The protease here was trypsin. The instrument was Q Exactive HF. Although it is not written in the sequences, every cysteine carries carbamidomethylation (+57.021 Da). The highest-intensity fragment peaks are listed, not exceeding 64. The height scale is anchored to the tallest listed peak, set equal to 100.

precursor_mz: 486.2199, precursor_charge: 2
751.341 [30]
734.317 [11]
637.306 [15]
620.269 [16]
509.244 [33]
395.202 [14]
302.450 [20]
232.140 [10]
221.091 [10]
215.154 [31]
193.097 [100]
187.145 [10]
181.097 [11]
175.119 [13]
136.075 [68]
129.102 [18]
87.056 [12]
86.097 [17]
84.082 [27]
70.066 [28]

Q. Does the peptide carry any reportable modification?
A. No.

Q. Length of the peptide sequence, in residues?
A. The peptide is 8 residues long.

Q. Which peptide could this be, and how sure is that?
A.
1. GYNQNYGR (prob. 99%)

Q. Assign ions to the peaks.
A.
mz,ion
87.06,imm N
136.08,imm Y
175.12,y1
193.10,a2
221.09,b2
232.14,y2
395.20,y3
509.24,y4
620.27,y5-NH3
637.31,y5
734.32,y6-NH3
751.34,y6

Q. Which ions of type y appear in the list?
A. y1, y2, y3, y4, y5 and y6.

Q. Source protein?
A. Complement factor H-related protein 3 (CFHR3, Q02985), residues 95 to 102; it is shared, with other genes numbering 1.

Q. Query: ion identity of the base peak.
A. It is a2 at m/z 193.097: the first 2 residues (GY), charge 1+, minus CO.